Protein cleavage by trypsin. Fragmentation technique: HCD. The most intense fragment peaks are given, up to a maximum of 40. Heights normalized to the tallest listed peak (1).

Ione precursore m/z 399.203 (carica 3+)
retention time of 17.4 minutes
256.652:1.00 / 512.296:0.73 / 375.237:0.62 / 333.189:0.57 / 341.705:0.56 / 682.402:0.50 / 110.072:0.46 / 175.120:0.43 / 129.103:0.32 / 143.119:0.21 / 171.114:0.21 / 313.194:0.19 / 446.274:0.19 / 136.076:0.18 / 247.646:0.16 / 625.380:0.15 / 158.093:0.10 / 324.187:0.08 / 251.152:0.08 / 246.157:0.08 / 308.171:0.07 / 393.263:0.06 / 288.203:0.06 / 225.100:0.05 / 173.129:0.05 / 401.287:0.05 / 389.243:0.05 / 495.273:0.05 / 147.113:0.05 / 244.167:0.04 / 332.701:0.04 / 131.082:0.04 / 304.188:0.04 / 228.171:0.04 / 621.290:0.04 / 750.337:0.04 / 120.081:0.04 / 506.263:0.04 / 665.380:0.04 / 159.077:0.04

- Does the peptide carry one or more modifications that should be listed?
  Nope.

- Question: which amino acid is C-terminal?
  The residue is arginine (R).

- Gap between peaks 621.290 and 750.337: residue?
  The spacing comes out at 129.047. That corresponds to glutamate (E), residue mass 129.043.

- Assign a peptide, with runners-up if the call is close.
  {"VKYDDELSAR": "99%"}

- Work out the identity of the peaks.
  136.08 = Imm-Y | 158.09 = y1-17 | 175.12 = y1 | 228.17 = b2 | 246.16 = y2 | 333.19 = y3 | 446.27 = y4 | 506.26 = b4 | 621.29 = b5 | 750.34 = b6

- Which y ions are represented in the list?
  y1, y2, y3 and y4.

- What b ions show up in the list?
  b2, b4, b5 and b6.